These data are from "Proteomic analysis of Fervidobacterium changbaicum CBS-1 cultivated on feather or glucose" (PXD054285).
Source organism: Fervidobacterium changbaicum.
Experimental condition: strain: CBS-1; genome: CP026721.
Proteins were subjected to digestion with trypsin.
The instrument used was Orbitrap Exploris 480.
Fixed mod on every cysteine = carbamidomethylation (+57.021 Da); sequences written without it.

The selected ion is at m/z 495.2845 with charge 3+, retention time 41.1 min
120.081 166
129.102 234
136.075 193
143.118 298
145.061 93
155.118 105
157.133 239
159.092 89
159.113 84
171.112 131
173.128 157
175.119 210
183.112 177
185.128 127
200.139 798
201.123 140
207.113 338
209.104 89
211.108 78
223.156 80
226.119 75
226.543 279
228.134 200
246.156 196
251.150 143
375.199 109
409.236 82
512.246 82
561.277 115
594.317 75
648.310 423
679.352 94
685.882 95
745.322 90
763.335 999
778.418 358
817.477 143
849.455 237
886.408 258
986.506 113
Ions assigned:
y1+ +R 175.119
y6+ 778.418
y7+ +A 849.455
y8+ +H 986.506
y12++ 685.882
b2+ +LA 185.128
a2+ 157.133
imm. Y 136.075
Peptide call: LAISLHAPTNYKR
Reliability: 99%
Also possible: n/a
Modified residues: none | Elemental formula: C67H110N20O18 | Mass error: +0.7 ppm | Bond coverage: 6 of 12 | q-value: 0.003 | Protein's organism: Fervidobacterium changbaicum
Apparently also in the isolation window: NLDSWEAR (2+), giving b2+ 228.134, y2+ 246.156, y3+ 375.199, y4+ 561.277, y5+ 648.310, y6+ 763.335